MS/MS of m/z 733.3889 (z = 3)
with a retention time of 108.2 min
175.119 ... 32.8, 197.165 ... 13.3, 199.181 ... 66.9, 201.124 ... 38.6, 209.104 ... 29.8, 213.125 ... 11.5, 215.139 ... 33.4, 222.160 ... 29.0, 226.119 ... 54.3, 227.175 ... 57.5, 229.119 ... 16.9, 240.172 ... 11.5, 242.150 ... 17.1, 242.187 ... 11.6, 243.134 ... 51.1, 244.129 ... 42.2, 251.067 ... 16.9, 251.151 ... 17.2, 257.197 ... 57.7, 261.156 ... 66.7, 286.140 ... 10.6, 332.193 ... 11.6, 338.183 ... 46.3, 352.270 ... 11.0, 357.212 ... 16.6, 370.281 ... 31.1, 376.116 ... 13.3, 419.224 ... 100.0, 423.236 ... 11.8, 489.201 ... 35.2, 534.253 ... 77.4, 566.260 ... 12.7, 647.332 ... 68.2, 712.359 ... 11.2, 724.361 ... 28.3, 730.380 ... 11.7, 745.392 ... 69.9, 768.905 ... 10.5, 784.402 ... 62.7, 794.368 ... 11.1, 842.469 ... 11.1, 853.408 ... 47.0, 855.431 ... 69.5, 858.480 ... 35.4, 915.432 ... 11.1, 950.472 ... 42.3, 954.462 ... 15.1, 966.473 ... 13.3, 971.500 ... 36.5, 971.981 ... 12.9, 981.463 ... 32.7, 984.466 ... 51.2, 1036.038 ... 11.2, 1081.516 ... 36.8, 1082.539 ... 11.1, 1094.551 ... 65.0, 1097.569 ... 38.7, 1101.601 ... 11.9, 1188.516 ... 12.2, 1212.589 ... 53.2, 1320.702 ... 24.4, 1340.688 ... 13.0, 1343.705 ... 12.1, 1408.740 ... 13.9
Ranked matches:
- KKLEMDLKDLEAHIDSANK 99%
Monoisotopic mass: 2197.1413 Da; Mass error: +1.6 ppm; Matched intensity: 60%; Cleavages seen: 14 of 18; Protein match: Myosin-9 (MYH9, P35579); Position in protein: 1613-1631; Species: Homo sapiens; Measured neutral mass: 2197.145 Da; Order taken from the database: E4-D6, N18-K19
Labelled peaks: 201.124 internal DL-28 | 209.104 internal AH | 215.139 internal LE-28 | 229.119 internal DL | 240.172 b(2)-17 | 242.187 internal KL | 243.134 internal LE | 244.129 y(2)-17 | 251.151 internal HI | 257.197 b(2) | 261.156 y(2) | 332.193 y(3) | 352.270 b(3)-18 | 357.212 internal DLK | 370.281 b(3) | 376.116 internal EMD | 419.224 y(4) | 489.201 internal LEMD | 534.253 y(5) | 647.332 y(6) | 745.392 b(6) | 784.402 y(7) | 855.431 y(8) | 858.480 b(7) | 966.473 y(9)-18 | 971.500 y(17)^2 | 984.466 y(9) | 1097.569 y(10) | 1101.601 b(9) | 1212.589 y(11) | 1340.688 y(12) | 1343.705 b(11)

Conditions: The sample was obtained from Homo sapiens. The protease used was trypsin. Tandem mass spectra were obtained by HCD.